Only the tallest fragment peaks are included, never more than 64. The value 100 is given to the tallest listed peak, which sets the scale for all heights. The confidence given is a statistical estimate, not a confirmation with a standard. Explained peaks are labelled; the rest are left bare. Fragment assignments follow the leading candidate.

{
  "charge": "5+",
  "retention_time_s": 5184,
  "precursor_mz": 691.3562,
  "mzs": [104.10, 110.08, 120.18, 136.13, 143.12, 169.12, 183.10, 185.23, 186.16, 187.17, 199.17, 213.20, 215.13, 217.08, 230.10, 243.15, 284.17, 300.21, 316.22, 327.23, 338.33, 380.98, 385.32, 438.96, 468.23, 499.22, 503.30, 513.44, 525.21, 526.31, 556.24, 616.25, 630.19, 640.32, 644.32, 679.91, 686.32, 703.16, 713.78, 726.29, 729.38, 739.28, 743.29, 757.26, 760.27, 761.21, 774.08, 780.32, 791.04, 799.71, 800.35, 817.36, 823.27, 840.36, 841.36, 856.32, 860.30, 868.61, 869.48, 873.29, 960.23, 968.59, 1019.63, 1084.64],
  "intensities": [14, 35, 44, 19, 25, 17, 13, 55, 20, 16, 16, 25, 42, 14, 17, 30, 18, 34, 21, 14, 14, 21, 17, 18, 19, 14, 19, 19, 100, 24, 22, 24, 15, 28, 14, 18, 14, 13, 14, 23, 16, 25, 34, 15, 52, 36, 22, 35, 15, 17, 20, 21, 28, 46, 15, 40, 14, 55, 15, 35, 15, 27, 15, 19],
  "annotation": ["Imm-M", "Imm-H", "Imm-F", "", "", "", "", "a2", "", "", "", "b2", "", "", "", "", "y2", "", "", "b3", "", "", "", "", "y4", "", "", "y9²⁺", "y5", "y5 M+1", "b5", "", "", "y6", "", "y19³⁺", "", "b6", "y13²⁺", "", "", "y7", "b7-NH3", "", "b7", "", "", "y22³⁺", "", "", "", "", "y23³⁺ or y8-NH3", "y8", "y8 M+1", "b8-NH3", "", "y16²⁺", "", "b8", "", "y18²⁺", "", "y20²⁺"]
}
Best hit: VINDNFGIIEGLMTTVHATTATQK(+57.02)TVDGPSHK (0.70)

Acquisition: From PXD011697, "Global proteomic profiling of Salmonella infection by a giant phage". The origin of the sample is Salmonella phage SPN3US. Conditions of this sample: material: cells; medium: M9CA medium with glucose. The protease used was trypsin. Instrument = Orbitrap Fusion Lumos. The fragment scans are low resolution (about ±0.5 m/z).